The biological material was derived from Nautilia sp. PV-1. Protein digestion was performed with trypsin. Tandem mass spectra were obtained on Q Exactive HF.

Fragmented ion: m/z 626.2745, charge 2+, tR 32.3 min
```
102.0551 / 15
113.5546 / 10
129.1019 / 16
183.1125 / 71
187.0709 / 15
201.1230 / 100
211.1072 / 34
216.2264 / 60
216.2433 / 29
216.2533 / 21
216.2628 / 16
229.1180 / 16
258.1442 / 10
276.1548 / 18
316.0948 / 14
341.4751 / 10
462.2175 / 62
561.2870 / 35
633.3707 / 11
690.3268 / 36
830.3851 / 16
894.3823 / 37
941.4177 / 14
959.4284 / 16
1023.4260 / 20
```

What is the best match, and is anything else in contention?
EVEGM[Oxidation]EVGEEK
Confidence in the match: 99%
Also possible: none found

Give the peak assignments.
a1 102.06, y1-H2O 129.10, int(EG) 187.07, a2 201.12, b2-H2O 211.11, b2 229.12, y2-H2O 258.14, y2 276.15, y4 462.22, y5 561.29, y6 690.33, y8-CH4SO 830.39, y8 894.38, y9-CH4SO 959.43, y9 1023.43

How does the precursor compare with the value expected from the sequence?
The theoretical value, m/z 626.2741, yields a relative error of +0.6 ppm.

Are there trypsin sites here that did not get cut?
Missed sites: 0.

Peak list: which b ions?
b2.

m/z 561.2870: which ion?
m/z 561.2870 is assigned as y5, that is, the last 5 residues (VGEEK), charge 1+.